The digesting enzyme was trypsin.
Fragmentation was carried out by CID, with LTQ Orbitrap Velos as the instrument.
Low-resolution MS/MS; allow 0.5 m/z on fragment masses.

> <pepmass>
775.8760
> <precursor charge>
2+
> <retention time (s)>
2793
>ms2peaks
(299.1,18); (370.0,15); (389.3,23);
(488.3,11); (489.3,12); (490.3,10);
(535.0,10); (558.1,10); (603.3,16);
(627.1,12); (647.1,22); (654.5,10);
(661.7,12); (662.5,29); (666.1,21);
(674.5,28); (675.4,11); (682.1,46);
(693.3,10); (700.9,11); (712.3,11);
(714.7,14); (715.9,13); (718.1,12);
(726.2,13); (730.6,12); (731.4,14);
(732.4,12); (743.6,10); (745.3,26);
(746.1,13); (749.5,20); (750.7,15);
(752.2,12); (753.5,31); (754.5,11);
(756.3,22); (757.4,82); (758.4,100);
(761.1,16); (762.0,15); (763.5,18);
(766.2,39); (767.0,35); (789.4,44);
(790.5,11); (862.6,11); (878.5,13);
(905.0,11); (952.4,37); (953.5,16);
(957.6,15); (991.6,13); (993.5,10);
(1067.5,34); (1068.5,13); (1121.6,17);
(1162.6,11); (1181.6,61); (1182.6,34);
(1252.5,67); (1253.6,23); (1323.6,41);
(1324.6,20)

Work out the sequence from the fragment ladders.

Taking the precursor at m/z 775.8760 with its charge of 2+, we get a neutral mass of 1549.737 Da.

Take water plus a proton (19.018) as the start and read the y series from the C-terminus:
y? 389.3: +370.3 = a stretch that the mass alone does not identify
y? 488.3: +99.0 = V
y? 603.3: +115.0 = D
y? 674.5: +71.2 = A
y? 789.4: +114.9 = D
y? 952.4: +163.0 = Y
y? 1067.5: +115.1 = D
y? 1181.6: +114.1 = N
y? 1252.5: +70.9 = A
y? 1323.6: +71.1 = A
From the final y ion to the full peptide (MH+): 227.1 = a gap that may be A + R, or K/Q + V, or L/I + N (this step gives no order)

b series, N-terminal end first, starting from the mass of a proton (1.007):
b? 299.1: +298.1 = a stretch that the mass alone does not identify
b? 1162.6: +863.5 = a stretch that the mass alone does not identify
The whole peptide (MH+ - H2O) lies 370.1 above the last b ion, matching a stretch that the mass alone does not identify

Result: (227.1 Da)AANDYDADV(370.3 Da), incomplete where a mass is shown.

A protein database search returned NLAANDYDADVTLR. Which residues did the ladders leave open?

227.1 = NL (calculated 227.127)
370.3 = TLR (calculated 370.233)
The whole peptide comes to 1549.737 Da, against 1549.737 measured.

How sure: confident
What each peak is: {"b3": 299.1, "y3": 389.3, "y4": 488.3, "y5": 603.3, "y12²⁺": 662.5, "y6": 674.5, "y6 13C": 675.4, "b7-NH3": 745.3, "y7": 789.4, "y7 13C": 790.5, "y8": 952.4, "y8 13C": 953.5, "y9": 1067.5, "y9 13C": 1068.5, "b11": 1162.6, "y10": 1181.6, "y10 13C": 1182.6, "y11": 1252.5, "y11 13C": 1253.6, "y12": 1323.6, "y12 13C": 1324.6}